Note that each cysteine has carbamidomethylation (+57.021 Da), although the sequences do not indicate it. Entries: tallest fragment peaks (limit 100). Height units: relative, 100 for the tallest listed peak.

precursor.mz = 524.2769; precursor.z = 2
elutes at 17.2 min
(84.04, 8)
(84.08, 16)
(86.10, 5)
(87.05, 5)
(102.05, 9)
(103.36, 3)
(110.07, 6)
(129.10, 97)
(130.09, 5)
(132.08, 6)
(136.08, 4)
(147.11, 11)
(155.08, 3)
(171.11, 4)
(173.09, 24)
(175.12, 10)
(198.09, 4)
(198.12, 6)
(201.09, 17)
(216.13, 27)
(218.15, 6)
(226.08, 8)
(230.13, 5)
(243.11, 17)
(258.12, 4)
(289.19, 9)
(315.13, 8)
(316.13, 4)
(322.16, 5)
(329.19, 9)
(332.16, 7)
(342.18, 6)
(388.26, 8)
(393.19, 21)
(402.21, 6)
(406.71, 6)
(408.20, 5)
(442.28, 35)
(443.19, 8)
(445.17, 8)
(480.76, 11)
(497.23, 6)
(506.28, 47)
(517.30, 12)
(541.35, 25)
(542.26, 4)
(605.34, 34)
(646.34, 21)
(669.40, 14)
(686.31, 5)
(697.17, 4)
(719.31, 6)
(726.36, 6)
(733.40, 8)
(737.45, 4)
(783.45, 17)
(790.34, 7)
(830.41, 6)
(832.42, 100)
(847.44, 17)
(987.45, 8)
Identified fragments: y_7 = 832.42 | y_1-H2O = 129.10 | b_2 = 216.13 | y_6 = 646.34 | immonium K-NH3 = 84.08 | y_5 = 517.30 | y_8 2+ = 480.76 | y_1 = 147.11 | immonium E = 102.05 | y_3 = 289.19 | immonium E-H2O = 84.04 | internal WEE = 445.17 | y_4 = 388.26 | b_2-H2O = 198.12 | y_2 = 218.15 | b_3 = 402.21 | b_7 = 830.41 | y_1-NH3 = 130.09 | y_7-NH3 2+ = 408.20
What it could be:
* SKWEEVAAK 99%
Modified residues: none
Formula: C47H74N12O15
Theoretical neutral mass: 1046.5397 Da
Mass error: -0.4 ppm
Share of listed intensity explained: 46%
Bond coverage: 8 of 8
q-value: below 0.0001
Organism: Toxoplasma gondii
Precursor neutral mass: 1046.539 Da
Order not shown by the fragments: none

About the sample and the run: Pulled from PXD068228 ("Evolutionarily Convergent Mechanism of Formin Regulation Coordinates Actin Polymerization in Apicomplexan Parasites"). This sample is of Toxoplasma gondii ME49 origin. Protein cleavage by trypsin. Measured on Orbitrap Eclipse.